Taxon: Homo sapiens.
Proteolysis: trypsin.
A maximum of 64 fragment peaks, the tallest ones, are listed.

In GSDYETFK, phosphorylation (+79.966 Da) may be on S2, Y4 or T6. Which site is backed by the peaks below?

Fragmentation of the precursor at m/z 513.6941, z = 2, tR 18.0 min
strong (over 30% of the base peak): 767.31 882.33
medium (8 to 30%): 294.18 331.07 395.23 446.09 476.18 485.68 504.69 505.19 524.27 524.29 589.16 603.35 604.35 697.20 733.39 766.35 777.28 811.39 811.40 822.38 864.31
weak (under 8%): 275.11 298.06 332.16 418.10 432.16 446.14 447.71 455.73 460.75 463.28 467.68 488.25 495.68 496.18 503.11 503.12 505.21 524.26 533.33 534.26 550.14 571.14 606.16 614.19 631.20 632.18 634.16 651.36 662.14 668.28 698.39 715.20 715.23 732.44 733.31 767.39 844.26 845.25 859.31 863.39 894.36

Modification at Y4 explains y5 at 767.31 and y6 at 882.33; modification at S2 does not. The evidence from y3 at 395.23, b4 at 503.12 and y4 at 524.27 fits Y4 and not T6. Y4 bears the modification, and the peptide is GSDY[+79.9663]ETFK.

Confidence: firm
Fragment assignments: 294.18 is y2, 395.23 is y3, 524.27 is y4, 767.31 is y5, 882.33 is y6, 503.12 is b4, 864.31 is y6-18, 476.18 is y7-18^2, 715.20 is b6-18, 504.69 is prec-18^2, 446.09 is SDY[+79.9663] internal